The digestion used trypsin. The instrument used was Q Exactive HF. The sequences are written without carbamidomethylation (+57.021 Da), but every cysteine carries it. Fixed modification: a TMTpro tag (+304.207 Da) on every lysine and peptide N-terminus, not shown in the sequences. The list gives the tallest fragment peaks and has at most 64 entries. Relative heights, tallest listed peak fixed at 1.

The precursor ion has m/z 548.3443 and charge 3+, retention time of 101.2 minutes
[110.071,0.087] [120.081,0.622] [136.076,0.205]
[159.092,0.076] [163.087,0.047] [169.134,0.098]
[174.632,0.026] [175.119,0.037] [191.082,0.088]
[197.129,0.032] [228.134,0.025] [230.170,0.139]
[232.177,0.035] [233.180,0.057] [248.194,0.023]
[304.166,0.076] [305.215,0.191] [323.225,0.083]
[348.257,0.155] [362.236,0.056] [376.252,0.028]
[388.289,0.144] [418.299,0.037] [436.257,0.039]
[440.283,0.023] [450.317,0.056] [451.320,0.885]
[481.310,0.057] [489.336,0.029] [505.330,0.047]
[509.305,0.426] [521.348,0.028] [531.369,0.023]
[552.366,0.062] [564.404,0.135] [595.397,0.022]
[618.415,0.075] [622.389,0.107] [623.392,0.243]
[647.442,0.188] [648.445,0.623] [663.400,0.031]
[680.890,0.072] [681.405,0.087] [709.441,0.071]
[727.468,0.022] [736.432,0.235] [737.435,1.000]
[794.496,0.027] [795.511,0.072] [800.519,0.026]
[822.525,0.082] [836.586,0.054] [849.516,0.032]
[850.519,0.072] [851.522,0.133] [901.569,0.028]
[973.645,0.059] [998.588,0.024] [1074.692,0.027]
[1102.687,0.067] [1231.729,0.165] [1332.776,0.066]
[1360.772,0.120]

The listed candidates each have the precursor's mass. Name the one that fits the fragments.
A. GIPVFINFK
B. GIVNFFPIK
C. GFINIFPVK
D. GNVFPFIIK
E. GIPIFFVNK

Result: C, GFINIFPVK.

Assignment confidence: firm, 99%
Interpreted peaks: 451.32 is y1; 647.44 is y3; 362.24 is b1; 509.31 is b2; 622.39 is b3; 736.43 is b4; 849.52 is b5; 481.31 is a2; 120.08 is imm. F; 305.22 is whole tag